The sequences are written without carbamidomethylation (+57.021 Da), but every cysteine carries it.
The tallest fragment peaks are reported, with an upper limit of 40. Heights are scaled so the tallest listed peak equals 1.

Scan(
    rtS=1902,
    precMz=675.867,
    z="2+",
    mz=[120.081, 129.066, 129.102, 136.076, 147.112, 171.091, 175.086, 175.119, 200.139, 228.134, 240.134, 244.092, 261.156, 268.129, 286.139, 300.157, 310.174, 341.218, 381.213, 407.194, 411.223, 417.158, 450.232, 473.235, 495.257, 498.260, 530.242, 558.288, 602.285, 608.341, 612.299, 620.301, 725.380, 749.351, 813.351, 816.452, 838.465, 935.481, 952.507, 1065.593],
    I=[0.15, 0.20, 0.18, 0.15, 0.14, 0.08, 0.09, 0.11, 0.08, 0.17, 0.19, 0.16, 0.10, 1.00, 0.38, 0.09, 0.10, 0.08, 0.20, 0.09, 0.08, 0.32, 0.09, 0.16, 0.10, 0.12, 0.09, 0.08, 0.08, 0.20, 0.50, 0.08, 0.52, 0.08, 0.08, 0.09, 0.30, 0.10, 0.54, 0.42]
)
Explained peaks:
m/z 147.112: y1
m/z 310.174: y2
m/z 411.223: y3
m/z 612.299: y5
m/z 725.380: y6
m/z 838.465: y7
m/z 952.507: y8
m/z 1065.593: y9
m/z 286.139: b2
m/z 129.102: y1-H2O
m/z 935.481: y8-NH3
m/z 268.129: b2-H2O
m/z 381.213: b3-H2O
m/z 495.257: b4-H2O
m/z 608.341: b5-H2O
m/z 200.139: int LN-CO
m/z 228.134: int LN
m/z 341.218: int LNL
m/z 136.076: Y immonium
Top candidate: EK[Formyl]LNLINSTYK 85%; else other 15%
Modified residues: formylation on K2
Chemical formula: C60H99N15O20
Calculated mass: 1349.7191 Da
Share of listed intensity explained: 67%
Source protein: ATP synthase subunit b, chloroplastic (atpF, P56759)
Taxon: Arabidopsis thaliana

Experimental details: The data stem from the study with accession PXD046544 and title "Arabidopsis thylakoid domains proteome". Sample species: Arabidopsis thaliana. The study maps the protein composition of thylakoid membrane domains (grana, grana margins or connecting domain, curvature, stroma lamellae) in Arabidopsis. Thylakoids were fractionated by digitonin solubilisation and differential centrifugation, and fractions were analysed by shotgun proteomics. The two runs here are a grana and a stroma lamellae fraction. Conditions of this sample: strain: Col-0; genotype: wild type; material: thylakoid stroma lamellae fraction. The proteins had been digested by trypsin. The fragmentation method was HCD, and the measurements were made on Q Exactive.